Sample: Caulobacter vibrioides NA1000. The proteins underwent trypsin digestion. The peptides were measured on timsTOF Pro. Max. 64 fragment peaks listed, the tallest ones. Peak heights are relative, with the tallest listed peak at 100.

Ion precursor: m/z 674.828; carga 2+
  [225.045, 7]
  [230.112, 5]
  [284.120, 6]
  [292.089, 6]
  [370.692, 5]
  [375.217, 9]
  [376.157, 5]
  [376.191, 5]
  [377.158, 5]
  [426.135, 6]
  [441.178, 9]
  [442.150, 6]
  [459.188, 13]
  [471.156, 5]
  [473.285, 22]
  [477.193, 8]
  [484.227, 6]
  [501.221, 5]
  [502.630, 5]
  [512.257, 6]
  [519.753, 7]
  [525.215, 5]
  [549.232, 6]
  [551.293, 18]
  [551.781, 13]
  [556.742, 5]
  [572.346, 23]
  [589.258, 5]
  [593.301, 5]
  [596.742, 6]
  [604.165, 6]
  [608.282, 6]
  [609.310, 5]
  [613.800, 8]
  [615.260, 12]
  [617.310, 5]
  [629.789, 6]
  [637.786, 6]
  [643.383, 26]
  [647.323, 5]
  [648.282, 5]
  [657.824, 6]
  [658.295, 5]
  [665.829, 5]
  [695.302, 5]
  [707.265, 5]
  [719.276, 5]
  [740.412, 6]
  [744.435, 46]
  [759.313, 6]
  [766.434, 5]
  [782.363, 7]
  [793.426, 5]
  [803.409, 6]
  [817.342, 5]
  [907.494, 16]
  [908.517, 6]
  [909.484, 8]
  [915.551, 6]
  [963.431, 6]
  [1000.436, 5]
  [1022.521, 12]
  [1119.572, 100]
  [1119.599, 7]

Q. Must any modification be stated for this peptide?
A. No, nothing to report.

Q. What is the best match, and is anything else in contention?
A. DNPDYTAVVAQR
Estimated probability: 0.99
Competing matches: -

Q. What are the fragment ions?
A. 1119.57 is y10 | 744.44 is y7 | 643.38 is y6 | 572.35 is y5 | 473.29 is y4 | 907.49 is y8 | 551.78 is y10-17^2 | 1022.52 is y9 | 477.19 is int. PDYT | 442.15 is b4 | 617.31 is y11^2

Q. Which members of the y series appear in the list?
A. y4, y5, y6, y7, y8, y9, y10 and y11.

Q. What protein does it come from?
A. Probable coniferyl aldehyde dehydrogenase (calB, Q9A777), residues 293 to 304.

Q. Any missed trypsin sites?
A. Missed sites: 0.